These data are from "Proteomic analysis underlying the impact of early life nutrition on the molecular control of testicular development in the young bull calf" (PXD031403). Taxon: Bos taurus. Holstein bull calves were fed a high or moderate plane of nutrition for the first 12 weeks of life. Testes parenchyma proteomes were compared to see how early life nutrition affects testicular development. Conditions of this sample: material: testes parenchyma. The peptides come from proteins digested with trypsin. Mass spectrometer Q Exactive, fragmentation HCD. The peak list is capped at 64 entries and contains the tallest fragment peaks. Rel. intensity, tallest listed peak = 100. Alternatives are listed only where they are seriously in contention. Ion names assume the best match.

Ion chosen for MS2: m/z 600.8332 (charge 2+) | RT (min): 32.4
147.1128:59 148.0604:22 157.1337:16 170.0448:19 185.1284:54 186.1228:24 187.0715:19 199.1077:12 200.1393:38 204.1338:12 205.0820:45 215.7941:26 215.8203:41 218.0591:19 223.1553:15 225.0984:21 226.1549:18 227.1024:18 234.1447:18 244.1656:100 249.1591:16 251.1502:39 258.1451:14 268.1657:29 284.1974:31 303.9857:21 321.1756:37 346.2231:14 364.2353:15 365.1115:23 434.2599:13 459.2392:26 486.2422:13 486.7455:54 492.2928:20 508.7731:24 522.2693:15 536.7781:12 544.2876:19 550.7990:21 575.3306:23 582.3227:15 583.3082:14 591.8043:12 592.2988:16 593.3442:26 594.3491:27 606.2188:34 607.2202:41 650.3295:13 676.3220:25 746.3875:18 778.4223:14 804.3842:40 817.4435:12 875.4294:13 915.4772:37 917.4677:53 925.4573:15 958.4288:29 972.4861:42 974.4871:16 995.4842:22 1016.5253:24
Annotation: {"y1 +K": 147.1128, "y5": 676.3220, "y6 +Q": 804.3842, "y7 +L": 917.4677, "y7++": 459.2392, "y8 +V": 1016.5253, "y8++": 508.7731, "y9++ +A": 544.2876, "b2 +LA": 185.1284, "b3 +V": 284.1974, "a2": 157.1337}
Rank 1: LAVLQEERDK
Conf.: secure, 99%
Modifications: none | Formula: C51H89N15O18 | Intensity explained: 23% | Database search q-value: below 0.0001 | From protein: Golgin B1 (GOLGB1, A0AAA9SMB5) | Position in protein: 1551-1560 | Measured neutral mass: 1199.652 Da